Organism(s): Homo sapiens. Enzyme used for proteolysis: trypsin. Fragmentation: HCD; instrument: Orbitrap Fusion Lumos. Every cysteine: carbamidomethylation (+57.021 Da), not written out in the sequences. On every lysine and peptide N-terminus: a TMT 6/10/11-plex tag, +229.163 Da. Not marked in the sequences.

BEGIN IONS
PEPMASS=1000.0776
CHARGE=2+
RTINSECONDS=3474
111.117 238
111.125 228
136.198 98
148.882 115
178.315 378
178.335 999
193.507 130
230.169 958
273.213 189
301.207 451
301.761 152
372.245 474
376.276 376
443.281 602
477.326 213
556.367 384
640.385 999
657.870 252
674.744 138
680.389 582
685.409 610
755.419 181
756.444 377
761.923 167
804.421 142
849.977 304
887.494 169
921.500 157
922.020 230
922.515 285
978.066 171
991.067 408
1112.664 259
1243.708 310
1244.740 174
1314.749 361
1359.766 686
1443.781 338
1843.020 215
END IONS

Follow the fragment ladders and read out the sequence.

The 2+ precursor ion, m/z 1000.0776, has neutral mass 1998.141 Da.

The y series is read from the C-terminus and starts from water plus a proton (19.018):
y1 376.276: +357.258 = K(+229.16)
y2 477.326: +101.050 = T
y3 640.385: +163.059 = Y
y4 755.419: +115.034 = D
y5 1112.664: +357.245 = K(+229.16)
y6 1243.708: +131.044 = M
y7 1314.749: +71.041 = A
y8 1443.781: +129.032 = E
The gap from the last y ion to the whole peptide (MH+) is 555.37, which corresponds to an unresolved gap

b series, read from the N-terminus, beginning at a proton (1.007):
b1 301.207: +300.200 = A with the terminal +229.16
b2 372.245: +71.038 = A
b3 443.281: +71.036 = A
b4 556.367: +113.086 = L/I
b5 685.409: +129.042 = E
b6 756.444: +71.035 = A
b7 887.494: +131.050 = M
b8 1244.740: +357.246 = K(+229.16)
b9 1359.766: +115.026 = D
Step from the last b ion to MH+ less water: 621.37 = an unresolved gap

The matched peptide reads AAALEAMKDYTK and has a calculated mass of 1998.143 Da. Note that the steps do not separate L from I.

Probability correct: 99%
Assigned peaks: 640.385 -> y3, 230.169 -> whole tag, 1359.766 -> b9, 685.409 -> b5, 443.281 -> b3, 680.389 -> b9²⁺, 372.245 -> b2, 301.207 -> b1, 991.067 -> p-H2O²⁺, 556.367 -> b4, 756.444 -> b6, 376.276 -> y1, 1314.749 -> y7, 1443.781 -> y8, 1243.708 -> y6, 849.977 -> y11²⁺, 1112.664 -> y5, 657.870 -> y7²⁺, 477.326 -> y2, 273.213 -> a1, 755.419 -> y4, 1244.740 -> b8, 887.494 -> b7, 761.923 -> b10²⁺